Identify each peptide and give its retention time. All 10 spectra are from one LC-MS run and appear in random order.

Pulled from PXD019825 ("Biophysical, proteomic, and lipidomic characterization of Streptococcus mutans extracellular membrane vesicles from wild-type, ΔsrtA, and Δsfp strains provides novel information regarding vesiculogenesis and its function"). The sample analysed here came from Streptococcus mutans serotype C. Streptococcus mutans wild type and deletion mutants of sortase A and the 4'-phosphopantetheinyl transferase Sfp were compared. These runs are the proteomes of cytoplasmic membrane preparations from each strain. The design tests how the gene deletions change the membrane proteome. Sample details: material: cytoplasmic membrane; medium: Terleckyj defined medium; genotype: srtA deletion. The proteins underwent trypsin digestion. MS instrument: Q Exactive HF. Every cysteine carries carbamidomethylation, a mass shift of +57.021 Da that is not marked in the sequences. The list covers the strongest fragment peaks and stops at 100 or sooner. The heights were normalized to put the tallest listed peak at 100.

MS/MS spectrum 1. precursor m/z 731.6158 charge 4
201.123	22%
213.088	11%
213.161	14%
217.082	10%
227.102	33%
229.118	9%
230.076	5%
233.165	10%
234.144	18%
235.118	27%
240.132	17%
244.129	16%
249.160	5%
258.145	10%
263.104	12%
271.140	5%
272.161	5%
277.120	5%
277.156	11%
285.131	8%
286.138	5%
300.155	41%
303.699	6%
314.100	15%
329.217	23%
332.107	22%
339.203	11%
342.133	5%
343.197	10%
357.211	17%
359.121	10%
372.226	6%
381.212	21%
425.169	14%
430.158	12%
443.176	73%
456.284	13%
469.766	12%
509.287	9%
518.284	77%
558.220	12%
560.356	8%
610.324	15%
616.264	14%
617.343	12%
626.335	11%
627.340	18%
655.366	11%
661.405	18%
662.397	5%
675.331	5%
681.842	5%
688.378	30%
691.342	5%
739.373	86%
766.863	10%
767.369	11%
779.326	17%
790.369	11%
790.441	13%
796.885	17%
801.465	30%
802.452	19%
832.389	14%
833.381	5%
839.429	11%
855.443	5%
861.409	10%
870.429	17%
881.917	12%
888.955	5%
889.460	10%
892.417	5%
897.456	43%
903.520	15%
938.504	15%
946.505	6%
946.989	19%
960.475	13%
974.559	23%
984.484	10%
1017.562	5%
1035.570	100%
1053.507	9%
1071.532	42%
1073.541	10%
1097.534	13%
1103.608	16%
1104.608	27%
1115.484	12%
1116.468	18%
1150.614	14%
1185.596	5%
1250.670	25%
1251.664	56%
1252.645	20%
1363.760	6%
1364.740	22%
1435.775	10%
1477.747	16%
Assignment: LSGVVNGIDTDLFDPETDPHLAVHFSK (confidence 0.99)
Fragment ions: {"y9+": 1035.570, "y13++": 739.373, "y9++": 518.284, "int. DPET": 443.176, "y11+": 1251.664, "b25+++": 897.456, "b11+": 1071.532, "int. PE": 227.102, "y7+": 801.465, "y6+": 688.378, "int. PH": 235.118, "a4+": 329.217, "b2+": 201.123, "int. DTD": 332.107, "y3+": 381.212, "b7+": 627.340, "y2+": 234.144, "b4+": 357.211, "y15++": 870.429, "b3-H2O+": 240.132, "y14++": 796.885, "int. SGV": 244.129, "y13+": 1477.747, "b7-NH3+": 610.324, "y8+": 938.504, "int. DTD-H2O": 314.100, "y10+": 1150.614, "b5+": 456.284, "y8++": 469.766, "int. FD": 263.104, "y5+": 617.343, "y11++": 626.335, "int. PHLAVH": 655.366, "b4-H2O+": 339.203, "int. DP": 213.088, "int. SGVV": 343.197, "y17++": 984.484, "int. DT": 217.082, "y15-H2O++": 861.409, "b3+": 258.145, "b11-H2O+": 1053.507, "y9-H2O++": 509.287, "int. ID": 229.118, "int. VNG": 271.140, "int. GID": 286.138, "b9+": 855.443, "y12-H2O++": 681.842, "y9-H2O+": 1017.562}
Another precursor seems to contribute: GELVDNEALFEALETGTVKR (3+), giving b3+ 300.155, y7+ 790.441, y8+ 903.520, y9+ 974.559, y10+ 1103.608, y11+ 1250.670, y12+ 1363.760
RT: 97.7 min

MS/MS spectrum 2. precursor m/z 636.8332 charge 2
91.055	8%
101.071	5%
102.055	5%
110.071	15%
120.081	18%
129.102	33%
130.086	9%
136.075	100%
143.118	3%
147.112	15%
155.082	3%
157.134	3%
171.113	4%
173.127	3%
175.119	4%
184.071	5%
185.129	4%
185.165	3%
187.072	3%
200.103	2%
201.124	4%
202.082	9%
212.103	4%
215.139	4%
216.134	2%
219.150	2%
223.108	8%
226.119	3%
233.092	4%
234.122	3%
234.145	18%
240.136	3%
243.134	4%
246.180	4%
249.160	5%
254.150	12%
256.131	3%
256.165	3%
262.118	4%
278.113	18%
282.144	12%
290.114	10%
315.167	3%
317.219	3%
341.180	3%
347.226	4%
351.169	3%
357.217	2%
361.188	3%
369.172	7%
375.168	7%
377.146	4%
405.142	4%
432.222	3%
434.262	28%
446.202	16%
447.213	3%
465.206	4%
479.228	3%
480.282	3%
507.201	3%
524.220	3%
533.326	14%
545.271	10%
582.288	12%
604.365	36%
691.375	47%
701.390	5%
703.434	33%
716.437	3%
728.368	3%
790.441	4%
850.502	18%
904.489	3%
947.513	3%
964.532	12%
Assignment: (pyro)-QGLSNVPNYAVK (confidence 0.98)
Fragment ions: {"immonium Y": 136.075, "y6+": 691.375, "y1-H2O+": 129.102, "int. PNYA": 446.202, "y1+": 147.112, "b3+": 282.144, "b6+": 582.288, "a3+": 254.150, "int. PNYAV": 545.271, "y1-NH3+": 130.086, "int. PNY": 375.168, "b4+": 369.172, "immonium Q": 101.071, "b5-H2O+": 465.206, "y7+": 790.441, "y2+": 246.180, "y3+": 317.219, "y8+": 904.489, "int. LSN": 315.167, "a4+": 341.180, "b4-H2O+": 351.169, "y4+": 480.282}
Another precursor seems to contribute: GSYNFVAVSLSK (2+), giving y2+ 234.145, y3+ 347.226, y4+ 434.262, y5+ 533.326, y6+ 604.365, y7+ 703.434, y8+ 850.502
RT: 67.6 min

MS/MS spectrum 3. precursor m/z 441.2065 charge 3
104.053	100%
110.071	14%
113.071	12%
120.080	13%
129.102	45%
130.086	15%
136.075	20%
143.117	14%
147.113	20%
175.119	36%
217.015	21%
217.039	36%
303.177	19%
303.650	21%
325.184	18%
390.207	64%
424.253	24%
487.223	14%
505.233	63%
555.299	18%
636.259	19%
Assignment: NPIVMMMDSGAR (confidence 0.99)
Fragment ions: {"immonium M": 104.053, "y4+": 390.207, "y5+": 505.233, "y1+": 175.119, "b4+": 424.253, "y3+": 303.177, "b3+": 325.184, "b5+": 555.299, "y5-H2O+": 487.223}
RT: 68.0 min

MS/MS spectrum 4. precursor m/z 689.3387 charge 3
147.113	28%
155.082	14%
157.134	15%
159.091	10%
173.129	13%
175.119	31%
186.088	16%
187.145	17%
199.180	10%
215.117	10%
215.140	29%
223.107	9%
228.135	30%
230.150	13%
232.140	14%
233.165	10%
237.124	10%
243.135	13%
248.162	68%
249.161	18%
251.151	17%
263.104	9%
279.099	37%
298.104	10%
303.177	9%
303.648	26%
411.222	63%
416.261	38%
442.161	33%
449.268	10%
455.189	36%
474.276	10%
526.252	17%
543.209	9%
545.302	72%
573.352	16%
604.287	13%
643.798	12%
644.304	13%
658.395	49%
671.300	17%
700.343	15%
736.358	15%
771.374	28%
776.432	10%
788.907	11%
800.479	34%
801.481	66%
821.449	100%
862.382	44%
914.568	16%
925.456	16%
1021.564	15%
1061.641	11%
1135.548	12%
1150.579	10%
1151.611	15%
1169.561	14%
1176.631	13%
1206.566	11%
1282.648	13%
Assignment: ANYPNQDLESIYLELAGR (confidence 0.90)
Fragment ions: {"y7+": 821.449, "y5+": 545.302, "y7++": 411.222, "y6+": 658.395, "y4+": 416.261, "int. PNQD": 455.189, "y1+": 175.119, "b2+": 186.088, "y9+": 1021.564, "y2+": 232.140, "y2-NH3+": 215.117, "y3+": 303.177}
RT: 113.8 min

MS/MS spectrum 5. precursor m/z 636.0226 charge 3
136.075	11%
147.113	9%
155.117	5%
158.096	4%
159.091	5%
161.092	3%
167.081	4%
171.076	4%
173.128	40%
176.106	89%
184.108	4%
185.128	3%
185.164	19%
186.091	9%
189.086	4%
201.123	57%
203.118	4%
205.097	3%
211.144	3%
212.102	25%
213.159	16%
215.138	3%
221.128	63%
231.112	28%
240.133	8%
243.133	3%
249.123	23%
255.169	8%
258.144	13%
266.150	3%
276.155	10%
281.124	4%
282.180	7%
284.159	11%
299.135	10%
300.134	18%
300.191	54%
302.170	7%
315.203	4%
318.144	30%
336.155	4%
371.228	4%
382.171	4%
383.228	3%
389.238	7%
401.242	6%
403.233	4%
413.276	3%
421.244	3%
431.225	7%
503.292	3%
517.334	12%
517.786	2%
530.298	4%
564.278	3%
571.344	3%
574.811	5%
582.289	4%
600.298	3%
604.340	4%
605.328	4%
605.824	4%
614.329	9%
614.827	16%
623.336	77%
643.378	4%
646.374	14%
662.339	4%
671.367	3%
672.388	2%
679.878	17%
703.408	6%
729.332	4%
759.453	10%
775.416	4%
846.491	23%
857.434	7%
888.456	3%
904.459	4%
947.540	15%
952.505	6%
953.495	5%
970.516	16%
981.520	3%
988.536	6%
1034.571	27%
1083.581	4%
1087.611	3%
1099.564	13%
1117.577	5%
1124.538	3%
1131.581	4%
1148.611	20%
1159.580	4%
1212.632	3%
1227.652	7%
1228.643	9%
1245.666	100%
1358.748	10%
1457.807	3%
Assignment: FTSIVLPNSTSIEKIEK (confidence 0.99)
Fragment ions: {"y11+": 1245.666, "y11++": 623.336, "a2+": 221.128, "int. SI": 201.123, "int. SIV": 300.191, "int. SI-CO": 173.128, "b3-H2O+": 318.144, "b2-H2O+": 231.112, "y9+": 1034.571, "int. PN": 212.102, "b2+": 249.123, "y7+": 846.491, "y10+": 1148.611, "int. IV-CO": 185.164, "y12++": 679.878, "y11-NH3++": 614.827, "int. IV": 213.159, "y8+": 947.540, "y5+": 646.374, "y2-H2O+": 258.144, "y4+": 517.334, "int. TSI-H2O": 284.159, "y2+": 276.155, "y12+": 1358.748, "y6+": 759.453, "int. PNS": 299.135, "y1+": 147.113, "y11-NH3+": 1228.643, "y11-H2O++": 614.329, "y11-H2O+": 1227.652, "y3+": 389.238, "b4-H2O+": 431.225, "int. TSI": 302.170, "int. SIV-H2O": 282.180, "y10++": 574.811, "int. TS": 189.086, "y3-H2O+": 371.228, "b5-H2O+": 530.298, "y10-NH3+": 1131.581, "int. PNS-H2O": 281.124, "int. PN-CO": 184.108, "b6-H2O+": 643.378, "b3+": 336.155, "int. TS-H2O": 171.076, "y13+": 1457.807, "int. PNSTSI": 600.298, "int. LP": 211.144, "y12-NH3++": 671.367, "int. TS-CO": 161.092, "int. IE": 243.133, "int. SIVL": 413.276, "int. IE-CO": 215.138, "y9++": 517.786}
Another precursor seems to contribute: FGYELDATDLK (2+), giving b2+ 205.097, y6+ 662.339, y7+ 775.416, y8+ 904.459, y10+ 1124.538
RT: 71.4 min

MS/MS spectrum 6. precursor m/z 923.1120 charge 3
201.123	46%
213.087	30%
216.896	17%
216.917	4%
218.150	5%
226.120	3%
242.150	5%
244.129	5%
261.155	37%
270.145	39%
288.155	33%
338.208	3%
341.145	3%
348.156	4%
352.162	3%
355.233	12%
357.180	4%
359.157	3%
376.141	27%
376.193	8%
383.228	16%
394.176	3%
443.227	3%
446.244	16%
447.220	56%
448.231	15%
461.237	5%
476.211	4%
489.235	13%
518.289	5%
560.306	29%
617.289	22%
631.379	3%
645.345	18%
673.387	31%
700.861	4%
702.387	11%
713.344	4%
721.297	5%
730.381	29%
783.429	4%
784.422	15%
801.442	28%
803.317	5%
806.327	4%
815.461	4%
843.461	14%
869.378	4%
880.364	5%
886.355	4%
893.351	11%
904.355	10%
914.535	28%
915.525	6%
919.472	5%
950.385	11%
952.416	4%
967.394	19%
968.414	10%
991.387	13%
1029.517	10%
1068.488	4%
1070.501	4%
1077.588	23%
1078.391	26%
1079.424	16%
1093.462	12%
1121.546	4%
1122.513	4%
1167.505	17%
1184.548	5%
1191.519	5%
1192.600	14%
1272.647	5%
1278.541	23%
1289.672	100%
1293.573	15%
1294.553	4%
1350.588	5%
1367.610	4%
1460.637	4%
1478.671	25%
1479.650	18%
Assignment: SISISSTKDSDGDGQPDYLQLIADNK (confidence 0.99)
Fragment ions: {"y11+": 1289.672, "y4+": 447.220, "b2+": 201.123, "b3-H2O+": 270.145, "y2+": 261.155, "b3+": 288.155, "y6+": 673.387, "int. PD": 213.087, "int. PDYLQL": 730.381, "y5+": 560.306, "y7+": 801.442, "y8+": 914.535, "b15+": 1478.671, "y9+": 1077.588, "int. PDYLQ": 617.289, "y11++": 645.345, "b4-H2O+": 383.228, "b13+": 1293.573, "y7-NH3+": 784.422, "y10+": 1192.600, "int. PDYL": 489.235, "int. LQL": 355.233, "int. LQ": 242.150, "b14+": 1350.588, "y11-NH3+": 1272.647, "b9+": 919.472, "y2-NH3+": 244.129, "b15-H2O+": 1460.637, "b11+": 1121.546, "y7-H2O+": 783.429, "y12-NH3++": 700.861, "y3-NH3+": 359.157, "int. QP": 226.120, "int. QPD": 341.145}
RT: 84.7 min

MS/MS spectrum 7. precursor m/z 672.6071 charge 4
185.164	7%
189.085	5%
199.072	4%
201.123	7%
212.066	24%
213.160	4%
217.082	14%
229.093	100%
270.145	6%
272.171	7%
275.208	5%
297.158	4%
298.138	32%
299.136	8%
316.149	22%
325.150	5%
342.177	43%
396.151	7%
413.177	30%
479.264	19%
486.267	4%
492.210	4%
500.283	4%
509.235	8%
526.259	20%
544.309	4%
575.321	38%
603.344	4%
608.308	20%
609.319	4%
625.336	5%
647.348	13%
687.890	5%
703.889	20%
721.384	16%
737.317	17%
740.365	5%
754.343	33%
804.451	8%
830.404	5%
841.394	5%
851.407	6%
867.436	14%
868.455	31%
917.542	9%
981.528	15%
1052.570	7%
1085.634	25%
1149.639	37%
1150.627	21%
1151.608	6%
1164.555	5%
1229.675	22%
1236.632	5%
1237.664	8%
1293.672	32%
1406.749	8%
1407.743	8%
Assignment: NNIPSNNLVDTVIGSPALFLEGM(ox)KK (confidence 0.99)
Fragment ions: {"b2+": 229.093, "b3+": 342.177, "y10++": 575.321, "y10+": 1149.639, "b7+": 754.343, "y12+": 1293.672, "int. VDT-H2O": 298.138, "y7+": 868.455, "int. PSNN": 413.177, "y10-CH4SO+": 1085.634, "b2-NH3+": 212.066, "int. VDT": 316.149, "y13++": 703.889, "y5+": 608.308, "b5+": 526.259, "y4+": 479.264, "b7-NH3+": 737.317, "y6+": 721.384, "y8+": 981.528, "b8+": 867.436, "int. DT": 217.082, "y12++": 647.348, "y8-CH4SO+": 917.542, "b5-NH3+": 509.235, "int. PSN": 299.136, "y13+ isotope": 1407.743, "y13+": 1406.749, "int. TV": 201.123, "int. LV-CO": 185.164, "y9+": 1052.570, "b11-H2O+": 1164.555, "b3-NH3+": 325.150, "y2+": 275.208, "int. DT-CO": 189.085, "int. DT-H2O": 199.072, "y5-CH4SO+": 544.309, "int. LV": 213.160}
RT: 110.4 min

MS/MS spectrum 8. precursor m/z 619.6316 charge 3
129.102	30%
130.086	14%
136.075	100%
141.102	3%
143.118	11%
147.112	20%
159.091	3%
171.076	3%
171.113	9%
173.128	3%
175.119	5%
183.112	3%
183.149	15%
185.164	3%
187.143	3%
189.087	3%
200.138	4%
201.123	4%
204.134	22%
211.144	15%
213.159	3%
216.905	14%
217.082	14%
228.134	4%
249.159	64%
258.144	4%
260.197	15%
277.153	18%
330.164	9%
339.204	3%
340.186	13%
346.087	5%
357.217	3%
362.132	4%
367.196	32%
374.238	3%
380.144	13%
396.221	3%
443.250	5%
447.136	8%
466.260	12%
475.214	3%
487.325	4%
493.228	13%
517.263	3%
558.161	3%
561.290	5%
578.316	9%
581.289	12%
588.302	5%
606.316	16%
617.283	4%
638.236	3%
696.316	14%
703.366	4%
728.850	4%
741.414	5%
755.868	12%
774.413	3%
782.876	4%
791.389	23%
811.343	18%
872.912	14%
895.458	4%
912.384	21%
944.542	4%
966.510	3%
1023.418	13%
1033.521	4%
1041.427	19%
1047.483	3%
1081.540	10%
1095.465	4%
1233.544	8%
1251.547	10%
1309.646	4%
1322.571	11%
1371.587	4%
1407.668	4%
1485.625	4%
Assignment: LYTDLPLETDDDVYGK (confidence 0.99)
Fragment ions: {"immonium Y": 136.075, "a2+": 249.159, "y3+": 367.196, "y1-H2O+": 129.102, "y2+": 204.134, "y8+": 912.384, "y1+": 147.112, "y9+": 1041.427, "y7+": 811.343, "b2+": 277.153, "b5+": 606.316, "int. LP": 211.144, "int. LP-CO": 183.149, "y1-NH3+": 130.086, "int. TD": 217.082, "y6+": 696.316, "b4+": 493.228, "y9-H2O+": 1023.418, "int. YTD": 380.144, "int. PLE": 340.186, "y4+": 466.260, "y5+": 581.289, "int. TDL": 330.164, "a5+": 578.316, "y11-H2O+": 1233.544, "int. TDDD": 447.136, "b5-H2O+": 588.302, "int. DDD": 346.087, "b6+": 703.366, "int. YTD-H2O": 362.132, "y11-H2O++": 617.283, "int. TD-CO": 189.087, "b4-H2O+": 475.214}
RT: 84.6 min

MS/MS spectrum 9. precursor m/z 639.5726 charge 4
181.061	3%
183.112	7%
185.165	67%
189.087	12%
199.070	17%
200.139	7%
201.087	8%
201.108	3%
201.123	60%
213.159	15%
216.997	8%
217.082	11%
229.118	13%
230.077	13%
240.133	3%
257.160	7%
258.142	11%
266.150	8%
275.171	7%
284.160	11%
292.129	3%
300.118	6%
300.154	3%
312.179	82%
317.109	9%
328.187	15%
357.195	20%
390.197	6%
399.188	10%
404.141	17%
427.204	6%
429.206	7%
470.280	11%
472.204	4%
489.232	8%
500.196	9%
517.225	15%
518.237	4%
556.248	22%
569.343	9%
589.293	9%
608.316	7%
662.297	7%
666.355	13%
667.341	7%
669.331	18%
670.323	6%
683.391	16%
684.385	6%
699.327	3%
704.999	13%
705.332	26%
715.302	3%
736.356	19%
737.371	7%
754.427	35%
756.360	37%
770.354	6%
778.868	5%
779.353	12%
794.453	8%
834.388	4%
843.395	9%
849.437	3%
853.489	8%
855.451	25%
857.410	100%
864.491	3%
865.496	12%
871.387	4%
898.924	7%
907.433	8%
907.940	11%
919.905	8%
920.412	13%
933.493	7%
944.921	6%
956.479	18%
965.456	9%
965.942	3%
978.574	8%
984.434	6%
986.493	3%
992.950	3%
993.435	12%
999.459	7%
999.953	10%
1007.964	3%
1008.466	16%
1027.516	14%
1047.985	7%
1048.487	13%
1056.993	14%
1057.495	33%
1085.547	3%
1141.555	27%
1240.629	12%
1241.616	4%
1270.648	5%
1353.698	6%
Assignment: ESISSDNIPMKLVNAVTSIEDHR (confidence 0.99)
Fragment ions: {"y7+": 857.410, "y2+": 312.179, "y6+": 756.360, "y10+": 1141.555, "y15++": 855.451, "y4+": 556.248, "int. PMK": 357.195, "y5+": 669.331, "y8+": 956.479, "int. SSDN": 404.141, "b2-H2O+": 199.070, "int. PMKLVN": 683.391, "y9+": 1027.516, "a2+": 189.087, "y11+": 1240.629, "int. IPMK": 470.280, "b2+": 217.082, "b4-H2O+": 399.188, "int. PMKLV": 569.343, "int. SDN": 317.109, "y7++": 429.206, "y12+": 1353.698, "y3+": 427.204}
RT: 102.9 min

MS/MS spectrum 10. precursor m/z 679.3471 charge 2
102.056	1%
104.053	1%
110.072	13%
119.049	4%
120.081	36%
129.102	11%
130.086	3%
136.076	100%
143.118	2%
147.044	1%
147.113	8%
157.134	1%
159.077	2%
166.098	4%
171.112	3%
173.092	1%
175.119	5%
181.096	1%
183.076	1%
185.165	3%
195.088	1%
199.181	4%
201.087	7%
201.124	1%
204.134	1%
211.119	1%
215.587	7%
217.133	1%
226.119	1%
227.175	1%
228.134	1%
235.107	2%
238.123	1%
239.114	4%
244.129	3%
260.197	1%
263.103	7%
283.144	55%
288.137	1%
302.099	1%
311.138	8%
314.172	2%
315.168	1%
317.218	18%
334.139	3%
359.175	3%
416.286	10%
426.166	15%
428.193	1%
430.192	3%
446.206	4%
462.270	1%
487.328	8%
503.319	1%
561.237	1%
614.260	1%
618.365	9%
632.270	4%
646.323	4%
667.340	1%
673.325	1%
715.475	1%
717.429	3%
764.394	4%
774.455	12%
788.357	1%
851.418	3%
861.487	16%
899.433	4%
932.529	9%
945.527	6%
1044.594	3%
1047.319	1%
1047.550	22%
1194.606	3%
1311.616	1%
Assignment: YFDASGVMAVGLK (confidence 0.99)
Fragment ions: {"immonium Y": 136.076, "a2+": 283.144, "immonium F": 120.081, "y11+": 1047.550, "y3+": 317.218, "y9+": 861.487, "b3+": 426.166, "y8+": 774.455, "y1-H2O+": 129.102, "y4+": 416.286, "y6+": 618.365, "y10+": 932.529, "y5+": 487.328, "y1+": 147.113, "b2+": 311.138, "int. FD": 263.103, "int. SGV": 244.129, "int. FDA": 334.139, "y1-NH3+": 130.086, "y7+": 717.429, "int. AV": 171.112, "int. GVMA": 359.175, "int. AS": 159.077, "int. FD-CO": 235.107, "int. AV-CO": 143.118, "int. AVG": 228.134, "int. SGV-H2O": 226.119, "immonium M": 104.053, "int. ASGV": 315.168, "int. GVM": 288.137, "y2+": 260.197}
RT: 82.0 min